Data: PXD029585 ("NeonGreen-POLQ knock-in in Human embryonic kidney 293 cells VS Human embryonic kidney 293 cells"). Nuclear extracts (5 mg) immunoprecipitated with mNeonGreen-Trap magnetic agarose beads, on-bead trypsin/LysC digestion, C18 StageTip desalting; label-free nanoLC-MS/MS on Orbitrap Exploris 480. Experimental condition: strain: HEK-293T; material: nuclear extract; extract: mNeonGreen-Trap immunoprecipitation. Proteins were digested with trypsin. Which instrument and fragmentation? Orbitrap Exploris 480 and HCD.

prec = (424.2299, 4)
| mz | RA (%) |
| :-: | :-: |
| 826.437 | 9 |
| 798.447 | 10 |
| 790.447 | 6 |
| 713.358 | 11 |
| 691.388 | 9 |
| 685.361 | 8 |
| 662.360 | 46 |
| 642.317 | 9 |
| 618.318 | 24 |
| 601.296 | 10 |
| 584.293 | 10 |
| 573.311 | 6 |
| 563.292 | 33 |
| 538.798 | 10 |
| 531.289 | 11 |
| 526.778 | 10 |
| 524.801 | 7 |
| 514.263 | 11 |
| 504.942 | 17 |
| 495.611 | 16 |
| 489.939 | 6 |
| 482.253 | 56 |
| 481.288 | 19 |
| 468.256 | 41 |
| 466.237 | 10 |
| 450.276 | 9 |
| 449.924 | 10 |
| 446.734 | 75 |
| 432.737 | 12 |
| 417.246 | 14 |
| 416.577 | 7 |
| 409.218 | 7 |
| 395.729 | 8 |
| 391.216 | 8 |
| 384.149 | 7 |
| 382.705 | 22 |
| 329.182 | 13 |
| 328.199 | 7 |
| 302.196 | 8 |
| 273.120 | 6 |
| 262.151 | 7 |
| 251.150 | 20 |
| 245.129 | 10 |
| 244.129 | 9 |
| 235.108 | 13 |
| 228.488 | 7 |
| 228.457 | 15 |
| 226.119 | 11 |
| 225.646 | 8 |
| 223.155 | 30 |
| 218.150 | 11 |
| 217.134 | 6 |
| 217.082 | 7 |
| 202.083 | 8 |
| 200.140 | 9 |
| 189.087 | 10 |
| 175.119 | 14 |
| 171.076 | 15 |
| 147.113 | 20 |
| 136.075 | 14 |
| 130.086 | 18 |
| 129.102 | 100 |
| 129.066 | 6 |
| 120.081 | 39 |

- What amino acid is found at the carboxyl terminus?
  K = lysine.

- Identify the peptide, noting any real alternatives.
  HIEIRDQALSNAQAK [99%]

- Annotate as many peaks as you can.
  y1-H2O at 129.102, y1-NH3 at 130.086, y1 at 147.113, y2-H2O at 200.140, b5+++ at 217.134, y2 at 218.150, a2 at 223.155, b2 at 251.150, int SNA at 273.120, y3-H2O at 328.199, y3-NH3 at 329.182, b6++ at 382.705, y4 at 417.246, b7++ at 446.734, b8++ at 482.253, y5-NH3 at 514.263, y5 at 531.289, b9++ at 538.798, b10-H2O++ at 573.311, y6-NH3 at 601.296, y6 at 618.318